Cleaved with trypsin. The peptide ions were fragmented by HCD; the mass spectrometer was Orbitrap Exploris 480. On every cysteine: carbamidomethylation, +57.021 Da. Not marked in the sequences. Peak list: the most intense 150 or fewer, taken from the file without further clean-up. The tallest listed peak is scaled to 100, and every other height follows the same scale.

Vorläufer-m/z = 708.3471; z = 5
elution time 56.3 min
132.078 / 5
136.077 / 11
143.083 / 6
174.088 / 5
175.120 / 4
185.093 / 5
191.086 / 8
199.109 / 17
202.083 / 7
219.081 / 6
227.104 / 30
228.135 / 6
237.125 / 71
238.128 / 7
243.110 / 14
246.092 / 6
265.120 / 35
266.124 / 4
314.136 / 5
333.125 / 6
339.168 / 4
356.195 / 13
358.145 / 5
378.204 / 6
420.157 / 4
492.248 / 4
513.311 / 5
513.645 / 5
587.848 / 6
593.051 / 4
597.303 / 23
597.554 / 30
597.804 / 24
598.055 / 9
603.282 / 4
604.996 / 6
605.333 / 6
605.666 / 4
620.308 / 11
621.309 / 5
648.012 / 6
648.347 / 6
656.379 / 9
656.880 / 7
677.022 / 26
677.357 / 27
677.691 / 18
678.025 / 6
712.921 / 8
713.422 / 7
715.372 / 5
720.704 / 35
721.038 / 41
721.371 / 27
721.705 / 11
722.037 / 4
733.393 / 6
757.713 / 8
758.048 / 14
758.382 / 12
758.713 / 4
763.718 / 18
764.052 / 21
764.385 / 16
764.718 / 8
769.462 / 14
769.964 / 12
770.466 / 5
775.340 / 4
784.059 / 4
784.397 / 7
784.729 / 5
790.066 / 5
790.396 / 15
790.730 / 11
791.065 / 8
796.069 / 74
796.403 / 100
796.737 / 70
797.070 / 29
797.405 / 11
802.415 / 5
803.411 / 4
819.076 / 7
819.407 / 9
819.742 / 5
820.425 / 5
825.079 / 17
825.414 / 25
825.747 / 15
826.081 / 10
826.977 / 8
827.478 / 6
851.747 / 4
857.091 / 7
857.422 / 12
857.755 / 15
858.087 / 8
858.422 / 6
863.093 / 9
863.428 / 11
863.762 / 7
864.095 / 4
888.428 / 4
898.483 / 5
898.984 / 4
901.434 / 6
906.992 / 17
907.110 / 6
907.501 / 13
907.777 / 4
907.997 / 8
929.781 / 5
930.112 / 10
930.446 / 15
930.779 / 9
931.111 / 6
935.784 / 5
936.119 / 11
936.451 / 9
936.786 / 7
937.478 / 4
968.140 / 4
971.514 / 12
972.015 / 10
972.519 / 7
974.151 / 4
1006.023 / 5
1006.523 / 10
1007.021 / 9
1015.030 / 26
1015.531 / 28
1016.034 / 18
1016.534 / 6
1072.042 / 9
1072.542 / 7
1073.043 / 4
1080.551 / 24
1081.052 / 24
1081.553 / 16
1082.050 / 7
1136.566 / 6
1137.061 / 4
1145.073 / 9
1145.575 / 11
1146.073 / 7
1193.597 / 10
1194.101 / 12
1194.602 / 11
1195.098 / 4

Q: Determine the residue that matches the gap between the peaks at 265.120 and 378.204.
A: Between the peaks lies a gap of 113.084, matching leucine or isoleucine (L/I), for which the residue mass is 113.084.

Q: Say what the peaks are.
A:
- y1, 175.12
- y9++, 587.85
- y10++, 656.38
- y11++, 712.92
- y12++, 769.46
- y12+++, 513.31
- y13++, 826.98
- y14++, 906.99
- y14+++, 605.00
- y15++, 971.51
- y15+++, 648.01
- y16++, 1015.03
- y16+++, 677.02
- y17++, 1080.55
- y17+++, 720.70
- y18++, 1145.07
- y18+++, 763.72
- y19++, 1193.60
- y19+++, 796.07
- y20+++, 825.08
- y21+++, 863.09
- y23+++, 935.78
- b2, 265.12
- b3, 378.20
- b4, 492.25
- b5, 620.31
- b6, 733.39
- b7, 820.43
- y14-NH3++, 898.48
- y16-H2O++, 1006.02
- y16-NH3++, 1006.52
- y17-NH3++, 1072.04
- y18-NH3++, 1136.57
- b5-NH3, 603.28
- b7-H2O, 802.42
- a2, 237.13
- int NS-CO, 174.09
- int SP, 185.09
- int SM-CO, 191.09
- int PE-CO, 199.11
- int NS, 202.08
- int SM, 219.08
- int PE, 227.10
- int IN, 228.14
- int NQ, 243.11
- int MN, 246.09
- int SPE, 314.14
- int SMN, 333.13
- int INQ, 356.20
- int PEM, 358.15
- int SMNS, 420.16
- immonium Y, 136.08
- a2 iso1, 238.13
- b2 iso1, 266.12
- y12+++ iso1, 513.65
- y14+++ iso1, 605.33
- y14+++ iso2, 605.67
- b5 iso1, 621.31
- y15+++ iso1, 648.35
- y10++ iso1, 656.88
- y16+++ iso1, 677.36
- y16+++ iso2, 677.69
- y16+++ iso3, 678.03
- y11++ iso1, 713.42
- y17+++ iso1, 721.04
- y17+++ iso2, 721.37
- y17+++ iso3, 721.71
- y18+++ iso1, 764.05
- y18+++ iso2, 764.39
- y18+++ iso3, 764.72
- y12++ iso1, 769.96
- y12++ iso2, 770.47
- y19+++ iso1, 796.40
- y19+++ iso2, 796.74
- y19+++ iso3, 797.07
- b7-H2O iso1, 803.41
- y20+++ iso1, 825.41
- y20+++ iso2, 825.75
- y20+++ iso3, 826.08
- y13++ iso1, 827.48
- y21+++ iso1, 863.43
- y21+++ iso2, 863.76
- y21+++ iso3, 864.10
- y14-NH3++ iso1, 898.98
- y14++ iso1, 907.50
- y14++ iso2, 908.00
- y23+++ iso1, 936.12
- y23+++ iso2, 936.45
- y23+++ iso3, 936.79
- y15++ iso1, 972.02
- y15++ iso2, 972.52
- y16-NH3++ iso1, 1007.02
- y16++ iso1, 1015.53
- y16++ iso2, 1016.03
- y16++ iso3, 1016.53
- y17-NH3++ iso1, 1072.54
- y17-NH3++ iso2, 1073.04
- y17++ iso1, 1081.05
- y17++ iso2, 1081.55
- y17++ iso3, 1082.05
- y18-NH3++ iso1, 1137.06
- y18++ iso1, 1145.58
- y18++ iso2, 1146.07
- y19++ iso1, 1194.10
- y19++ iso2, 1194.60
- y19++ iso3, 1195.10

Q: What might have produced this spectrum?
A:
1) TYINQLSMNSPEMSECDILHTLRWSSRLR (confidence 99%)

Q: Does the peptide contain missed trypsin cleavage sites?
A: Missed after R23 and R27; count 2.